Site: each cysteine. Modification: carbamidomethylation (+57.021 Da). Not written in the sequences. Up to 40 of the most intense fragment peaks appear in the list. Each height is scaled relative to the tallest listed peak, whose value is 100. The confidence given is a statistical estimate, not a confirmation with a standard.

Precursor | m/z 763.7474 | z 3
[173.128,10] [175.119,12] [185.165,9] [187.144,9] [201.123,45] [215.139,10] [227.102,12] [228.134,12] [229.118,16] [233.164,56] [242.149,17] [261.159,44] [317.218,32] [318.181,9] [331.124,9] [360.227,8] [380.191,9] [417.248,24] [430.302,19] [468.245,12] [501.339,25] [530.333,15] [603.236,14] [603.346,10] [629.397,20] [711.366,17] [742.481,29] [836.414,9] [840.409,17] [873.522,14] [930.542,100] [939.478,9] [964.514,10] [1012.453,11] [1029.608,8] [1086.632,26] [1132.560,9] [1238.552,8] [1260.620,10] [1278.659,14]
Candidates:
  FIVGIGGSATNDAGVGMLQALGIK | confident, 99%
Bonds covered: 14 of 23; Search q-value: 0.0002; Protein: Glycerate kinase (COPRO5265_0213, B5Y735); Position in protein: 129-152; Organism: Coprothermobacter proteolyticus; Residues whose order the peaks leave open: F1-I2, G6-D12, G22-K24
Fragment annotation: 317.218 = y3+, 430.302 = y4+, 501.339 = y5+, 629.397 = y6+, 742.481 = y7+, 873.522 = y8+, 930.542 = y9+, 1029.608 = y10+, 1086.632 = y11+, 261.159 = b2+, 360.227 = b3+, 417.248 = b4+, 530.333 = b5+, 1132.560 = b12+, 1260.620 = b14+, 233.164 = a2+, 228.134 = internal GIG, 242.149 = internal LQ, 331.124 = internal TND

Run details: Sample details: organism: SEM1b microbial consortium (Ruminiclostridium thermocellum, Coprothermobacter proteolyticus, Methanothermobacter thermautotrophicus and others); material: cells from culture; medium: spruce cellulose medium; time: 18 h. The proteins underwent trypsin digestion. The fragmentation method was HCD, and the measurements were made on Q Exactive.